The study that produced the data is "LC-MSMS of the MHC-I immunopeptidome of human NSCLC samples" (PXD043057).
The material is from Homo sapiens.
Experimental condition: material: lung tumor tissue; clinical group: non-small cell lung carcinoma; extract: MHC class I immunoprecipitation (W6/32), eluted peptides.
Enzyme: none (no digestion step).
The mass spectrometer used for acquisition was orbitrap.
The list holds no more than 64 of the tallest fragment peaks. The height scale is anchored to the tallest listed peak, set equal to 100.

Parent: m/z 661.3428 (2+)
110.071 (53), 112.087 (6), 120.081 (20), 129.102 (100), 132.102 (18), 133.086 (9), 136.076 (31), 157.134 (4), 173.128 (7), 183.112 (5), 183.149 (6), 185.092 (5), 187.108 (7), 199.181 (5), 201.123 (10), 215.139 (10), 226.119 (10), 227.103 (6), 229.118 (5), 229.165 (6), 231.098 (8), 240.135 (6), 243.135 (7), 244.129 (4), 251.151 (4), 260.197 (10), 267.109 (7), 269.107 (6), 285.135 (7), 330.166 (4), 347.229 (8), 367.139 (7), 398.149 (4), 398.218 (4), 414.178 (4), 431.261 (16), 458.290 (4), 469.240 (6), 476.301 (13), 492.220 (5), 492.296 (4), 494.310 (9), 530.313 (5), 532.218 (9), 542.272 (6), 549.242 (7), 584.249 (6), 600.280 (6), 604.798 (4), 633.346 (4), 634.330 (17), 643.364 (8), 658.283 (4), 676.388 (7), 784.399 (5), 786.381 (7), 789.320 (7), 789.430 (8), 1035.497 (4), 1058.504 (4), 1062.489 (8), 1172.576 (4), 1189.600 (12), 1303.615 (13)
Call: KEFHLEYDKL (prob. 90%)
Molecular formula: C62H92N14O18
Calculated monoisotopic mass: 1320.6714 Da
Precursor error: -0.3 ppm
Matched intensity: 27%
Backbone bonds with an ion: 4 of 9
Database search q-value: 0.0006
Protein match: CCR4-NOT transcription complex subunit 2 (CNOT2, Q9NZN8)
Residues: 512-521
Taxon: Homo sapiens
Measured neutral mass: 1320.671 Da
Peak assignments: imm. H = 110.071, imm. F = 120.081, y1+ = 132.102, imm. Y = 136.076, b2-H2O+ = 240.135, y2+ = 260.197, internal-FHL = 398.218, internal-EFH = 414.178, b4+ = 542.272, b6+ = 784.399, b8+ = 1062.489, b9-H2O+ = 1172.576